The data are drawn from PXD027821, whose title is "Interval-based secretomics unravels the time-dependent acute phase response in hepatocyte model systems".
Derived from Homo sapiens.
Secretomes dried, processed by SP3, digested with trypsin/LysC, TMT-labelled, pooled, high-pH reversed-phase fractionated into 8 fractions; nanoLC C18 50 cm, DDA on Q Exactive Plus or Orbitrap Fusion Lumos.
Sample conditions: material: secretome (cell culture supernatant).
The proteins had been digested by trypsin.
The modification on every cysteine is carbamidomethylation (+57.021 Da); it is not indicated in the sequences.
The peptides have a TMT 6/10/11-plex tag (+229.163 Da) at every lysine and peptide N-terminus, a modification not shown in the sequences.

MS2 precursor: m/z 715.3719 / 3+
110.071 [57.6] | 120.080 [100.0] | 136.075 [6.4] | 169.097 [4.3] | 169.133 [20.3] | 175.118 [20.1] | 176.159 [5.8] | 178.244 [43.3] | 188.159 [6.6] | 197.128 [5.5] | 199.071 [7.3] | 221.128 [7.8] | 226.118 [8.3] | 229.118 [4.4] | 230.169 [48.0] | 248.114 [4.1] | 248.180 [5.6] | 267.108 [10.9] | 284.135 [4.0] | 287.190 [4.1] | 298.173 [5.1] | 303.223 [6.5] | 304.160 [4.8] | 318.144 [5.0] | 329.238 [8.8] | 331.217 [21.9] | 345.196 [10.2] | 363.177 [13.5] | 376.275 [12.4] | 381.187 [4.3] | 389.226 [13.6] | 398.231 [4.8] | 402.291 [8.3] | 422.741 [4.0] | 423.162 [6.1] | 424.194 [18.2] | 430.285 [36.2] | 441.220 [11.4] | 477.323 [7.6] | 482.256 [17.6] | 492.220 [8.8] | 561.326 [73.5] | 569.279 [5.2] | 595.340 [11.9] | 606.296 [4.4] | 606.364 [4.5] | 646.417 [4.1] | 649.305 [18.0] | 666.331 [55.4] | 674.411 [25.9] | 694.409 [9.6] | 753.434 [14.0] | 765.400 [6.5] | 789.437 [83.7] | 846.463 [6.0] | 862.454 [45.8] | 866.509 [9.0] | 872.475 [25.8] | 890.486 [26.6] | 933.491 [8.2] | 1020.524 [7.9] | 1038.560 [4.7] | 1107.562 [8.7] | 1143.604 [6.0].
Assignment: TVMLDTFSSAPVPQHER
P(correct): 99%
PTMs: only the fixed ones; Chemical formula: C91[13C]4H151N24[15N]O29S; Calculated mass: 2143.0935 Da; Species: Homo sapiens; Precursor neutral mass: 2143.094 Da; Order taken from the database: none
Assigned peaks:
110.071 → imm(H)
120.080 → imm(F)
169.097 → internal AP
169.133 → internal PV-CO
175.118 → y1
197.128 → internal PV
226.118 → internal PQ
229.118 → internal LD
230.169 → tag ion
267.108 → internal HE
303.223 → a1
304.160 → y2
331.217 → b1
363.177 → internal PQH
402.291 → a2
424.194 → y3-NH3
430.285 → b2
441.220 → y3
492.220 → internal PQHE
561.326 → b3
569.279 → y4
646.417 → a4
649.305 → y5-NH3
666.331 → y5
674.411 → b4
765.400 → y6
789.437 → b5
862.454 → y7
872.475 → b6-H2O
890.486 → b6
933.491 → y8
1020.524 → y9
1107.562 → y10